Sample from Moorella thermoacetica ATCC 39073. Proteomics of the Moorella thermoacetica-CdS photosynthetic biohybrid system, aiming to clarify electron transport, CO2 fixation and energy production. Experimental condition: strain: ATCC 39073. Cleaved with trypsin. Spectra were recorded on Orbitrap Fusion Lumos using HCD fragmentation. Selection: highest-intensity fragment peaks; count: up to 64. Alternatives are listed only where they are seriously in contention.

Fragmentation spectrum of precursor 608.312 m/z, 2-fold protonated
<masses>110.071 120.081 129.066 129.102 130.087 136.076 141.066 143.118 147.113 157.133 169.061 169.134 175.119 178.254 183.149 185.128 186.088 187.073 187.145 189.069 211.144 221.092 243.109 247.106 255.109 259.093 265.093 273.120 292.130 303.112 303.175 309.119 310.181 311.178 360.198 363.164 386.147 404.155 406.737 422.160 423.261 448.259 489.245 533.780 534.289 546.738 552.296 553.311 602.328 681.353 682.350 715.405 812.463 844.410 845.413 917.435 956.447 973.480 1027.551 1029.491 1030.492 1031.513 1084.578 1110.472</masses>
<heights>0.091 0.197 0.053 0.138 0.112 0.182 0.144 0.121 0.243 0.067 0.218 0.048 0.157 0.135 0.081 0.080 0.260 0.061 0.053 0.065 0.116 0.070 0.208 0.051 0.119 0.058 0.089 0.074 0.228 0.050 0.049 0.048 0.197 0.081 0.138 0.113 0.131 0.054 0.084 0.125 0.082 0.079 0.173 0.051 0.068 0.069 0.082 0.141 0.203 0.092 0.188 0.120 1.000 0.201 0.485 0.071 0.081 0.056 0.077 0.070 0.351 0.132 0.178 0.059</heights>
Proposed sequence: MGGGTPLIEANR, 99%
Mods: none
Elemental formula: C50H86N16O17S
Theoretical neutral mass: 1214.6078 Da
Explained intensity: 30%
Peptide ends: one end was not made by the enzyme
Residues the ladder does not order: A10-N11
Explained peaks:
mz,ion
175.119,y1
189.069,b2
273.120,internal-GGGT
303.112,b4
360.198,y3
386.147,b5-18
404.155,b5
406.737,y7^2
448.259,y8-18^2
489.245,y4
533.780,y11-18^2
602.328,y5
715.405,y6
812.463,y7
1027.551,y10
1084.578,y11